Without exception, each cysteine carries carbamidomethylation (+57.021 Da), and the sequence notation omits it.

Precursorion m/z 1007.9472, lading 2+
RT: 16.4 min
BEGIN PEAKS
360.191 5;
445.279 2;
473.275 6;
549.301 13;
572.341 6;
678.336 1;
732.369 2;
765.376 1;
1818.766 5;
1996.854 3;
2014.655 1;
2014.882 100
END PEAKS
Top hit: PVYLVCNCDESEPGTFK
How sure: 0.99
Alternatives: none in contention
Modified residues: only the fixed ones
Chemical formula: C87H131N21O30S2
Theoretical neutral mass: 2013.8812 Da
Backbone bonds with an ion: 8 of 16
Source protein: NADH dehydrogenase (Quinone) (Amuc_1612, B2ULY8)
Precursor neutral mass: 2013.880 Da
Peak labels: 549.301 = y5+, 678.336 = y6+, 765.376 = y7+, 1818.766 = y15+, 360.191 = b3+, 473.275 = b4+, 572.341 = b5+, 732.369 = b6+, 445.279 = a4+, 2014.882 = precursor+

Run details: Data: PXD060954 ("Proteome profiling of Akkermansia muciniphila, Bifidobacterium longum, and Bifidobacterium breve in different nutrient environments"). Species sampled: Akkermansia muciniphila ATCC BAA-835. The sample: strain: ATCC BAA-835; treatment: monoculture; medium: BHI base medium; material: cell pellet; time: 24 h. The sample was digested using trypsin. Data were collected on timsTOF Pro.